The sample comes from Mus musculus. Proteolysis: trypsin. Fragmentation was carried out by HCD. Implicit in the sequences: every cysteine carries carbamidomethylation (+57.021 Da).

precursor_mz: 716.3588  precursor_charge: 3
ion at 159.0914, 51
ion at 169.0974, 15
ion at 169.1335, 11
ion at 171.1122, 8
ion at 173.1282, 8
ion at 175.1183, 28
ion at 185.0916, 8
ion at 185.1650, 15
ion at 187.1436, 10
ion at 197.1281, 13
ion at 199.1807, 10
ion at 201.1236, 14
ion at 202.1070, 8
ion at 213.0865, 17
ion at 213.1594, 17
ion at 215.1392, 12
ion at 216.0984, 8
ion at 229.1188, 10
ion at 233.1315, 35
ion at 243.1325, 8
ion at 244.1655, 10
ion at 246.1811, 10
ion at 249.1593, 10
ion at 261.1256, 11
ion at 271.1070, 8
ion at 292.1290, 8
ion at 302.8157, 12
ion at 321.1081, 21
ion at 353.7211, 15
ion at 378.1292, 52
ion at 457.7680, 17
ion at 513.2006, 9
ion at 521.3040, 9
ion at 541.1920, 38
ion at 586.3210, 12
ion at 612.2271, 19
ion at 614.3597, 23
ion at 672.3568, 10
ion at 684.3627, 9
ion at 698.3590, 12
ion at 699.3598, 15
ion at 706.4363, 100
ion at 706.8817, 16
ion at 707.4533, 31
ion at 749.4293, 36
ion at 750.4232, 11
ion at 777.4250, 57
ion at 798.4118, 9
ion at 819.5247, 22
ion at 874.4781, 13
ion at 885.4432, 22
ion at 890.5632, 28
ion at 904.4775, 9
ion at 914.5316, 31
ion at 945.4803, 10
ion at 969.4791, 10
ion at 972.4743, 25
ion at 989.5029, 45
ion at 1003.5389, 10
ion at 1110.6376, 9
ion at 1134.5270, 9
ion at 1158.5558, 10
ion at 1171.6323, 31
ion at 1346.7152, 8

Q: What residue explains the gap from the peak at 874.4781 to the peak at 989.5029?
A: Delta = 115.0248; match: aspartate (D) (residue mass 115.0269).

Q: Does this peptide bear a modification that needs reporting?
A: The answer is no.

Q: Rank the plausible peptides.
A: RLSLGSYPDWSSNYFQVK
Probability correct: 0.99

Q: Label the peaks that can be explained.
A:
159.0914,imm. W
246.1811,y2
521.3040,y4
614.3597,b6
684.3627,y5
749.4293,a7
777.4250,b7
798.4118,y6
874.4781,b8
885.4432,y7
972.4743,y8
989.5029,b9
1158.5558,y9

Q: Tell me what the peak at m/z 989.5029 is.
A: It is b9 at m/z 989.5029: the first 9 residues (RLSLGSYPD), charge 1+.

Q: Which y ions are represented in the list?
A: y2, y4, y5, y6, y7, y8 and y9.